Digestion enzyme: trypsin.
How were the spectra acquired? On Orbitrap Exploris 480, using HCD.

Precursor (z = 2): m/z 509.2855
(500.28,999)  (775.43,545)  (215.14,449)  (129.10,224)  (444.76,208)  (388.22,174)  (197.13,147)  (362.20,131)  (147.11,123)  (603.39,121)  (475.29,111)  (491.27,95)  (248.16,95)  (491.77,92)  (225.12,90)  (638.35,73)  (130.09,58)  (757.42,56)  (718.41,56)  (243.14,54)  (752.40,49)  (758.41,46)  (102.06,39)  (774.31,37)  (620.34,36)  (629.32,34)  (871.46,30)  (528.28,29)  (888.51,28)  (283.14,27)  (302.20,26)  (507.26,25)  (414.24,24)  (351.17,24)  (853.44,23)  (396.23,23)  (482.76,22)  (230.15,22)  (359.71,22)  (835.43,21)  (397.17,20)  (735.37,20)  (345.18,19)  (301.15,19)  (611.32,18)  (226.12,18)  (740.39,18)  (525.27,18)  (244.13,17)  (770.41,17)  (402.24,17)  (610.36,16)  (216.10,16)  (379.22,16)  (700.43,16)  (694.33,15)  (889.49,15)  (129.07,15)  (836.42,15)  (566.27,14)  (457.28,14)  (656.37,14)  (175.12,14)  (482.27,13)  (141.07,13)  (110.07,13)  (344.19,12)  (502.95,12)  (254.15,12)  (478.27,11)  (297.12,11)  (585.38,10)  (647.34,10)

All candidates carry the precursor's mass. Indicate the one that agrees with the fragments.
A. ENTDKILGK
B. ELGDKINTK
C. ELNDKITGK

Answer B: ELGDKINTK.

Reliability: very strong
Assigned peaks:
m/z 102.06: a1
m/z 129.10: y1-H2O
m/z 130.09: y1-NH3
m/z 147.11: y1
m/z 215.14: a2
m/z 216.10: int. NT
m/z 225.12: b2-H2O
m/z 230.15: y2-H2O
m/z 243.14: b2
m/z 244.13: int. DK
m/z 248.16: y2
m/z 301.15: int. GDK
m/z 302.20: y5++
m/z 344.19: y3-H2O
m/z 345.18: y3-NH3
m/z 359.71: y6++
m/z 362.20: y3
m/z 379.22: y7-H2O++
m/z 388.22: y7++
m/z 397.17: b4-H2O
m/z 414.24: int. LGDK
m/z 444.76: y8++
m/z 457.28: y4-H2O
m/z 475.29: y4
m/z 500.28: precursor-H2O++
m/z 525.27: b5-H2O
m/z 585.38: y5-H2O
m/z 603.39: y5
m/z 638.35: b6-H2O
m/z 656.37: b6
m/z 718.41: y6
m/z 752.40: b7-H2O
m/z 757.42: y7-H2O
m/z 758.41: y7-NH3
m/z 770.41: b7
m/z 775.43: y7
m/z 853.44: b8-H2O
m/z 888.51: y8